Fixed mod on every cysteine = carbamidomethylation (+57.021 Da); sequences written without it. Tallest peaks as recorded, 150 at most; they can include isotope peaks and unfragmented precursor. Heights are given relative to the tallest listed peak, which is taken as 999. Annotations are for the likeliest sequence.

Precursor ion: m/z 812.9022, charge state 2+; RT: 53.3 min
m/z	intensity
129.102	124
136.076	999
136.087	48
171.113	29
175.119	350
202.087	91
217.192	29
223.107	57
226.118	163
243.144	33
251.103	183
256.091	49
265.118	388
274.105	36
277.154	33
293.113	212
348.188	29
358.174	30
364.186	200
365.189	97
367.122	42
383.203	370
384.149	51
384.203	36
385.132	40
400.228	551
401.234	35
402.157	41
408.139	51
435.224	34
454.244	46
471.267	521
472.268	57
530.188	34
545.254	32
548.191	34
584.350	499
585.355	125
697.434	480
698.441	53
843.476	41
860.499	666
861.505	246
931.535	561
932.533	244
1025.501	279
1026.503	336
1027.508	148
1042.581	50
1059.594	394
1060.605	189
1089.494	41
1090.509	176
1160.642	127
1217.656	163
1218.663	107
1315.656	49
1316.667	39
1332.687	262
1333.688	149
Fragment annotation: 175.119 [y(1) +R], 400.228 [y(3) +PQ], 471.267 [y(4) +A], 584.350 [y(5) +L], 697.434 [y(6) +I], 860.499 [y(7) +Y], 931.535 [y(8) +A], 1059.594 [y(9) +Q], 1160.642 [y(10) +T], 1217.656 [y(11) +G], 1332.687 [y(12) +D], 293.113 [b(2) +YE], 408.139 [b(3) +D], 383.203 [y(3)-NH3], 454.244 [y(4)-NH3], 843.476 [y(7)-NH3], 1315.656 [y(12)-NH3], 265.118 [a(2)], 226.118 [int(PQ)], 256.091 [int(DGT-H2O)], 274.105 [int(DGT)], 277.154 [int(YI)], 358.174 [int(GTQA)], 136.076 [Y immonium], 384.203 [y(3)-NH3 M+1], 401.234 [y(3) M+1], 472.268 [y(4) M+1], 585.355 [y(5) M+1], 698.441 [y(6) M+1], 861.505 [y(7) M+1], 932.533 [y(8) M+1], 1060.605 [y(9) M+1], 1218.663 [y(11) M+1], 1316.667 [y(12)-NH3 M+1], 1333.688 [y(12) M+1]
Best hit: YEDGTQAYILAPQR
Conf.: 0.99
Mods: none | Elemental formula: C72H109N19O24 | Calculated mass: 1623.7893 Da | Matched intensity: 79% | Bond coverage: 11 of 13 | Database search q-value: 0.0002 | Stretches of unproven order: Y1-E2, P12-Q13

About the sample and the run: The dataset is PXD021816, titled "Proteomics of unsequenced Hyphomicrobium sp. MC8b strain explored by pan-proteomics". Biological source: Hyphomicrobium sp. MC8b. The sample: strain: MC8b; material: cells; medium: mineral minimal medium; time: exponential phase; genome: PRJEB40967. Proteolytic enzyme: trypsin. MS instrument: Q Exactive HF.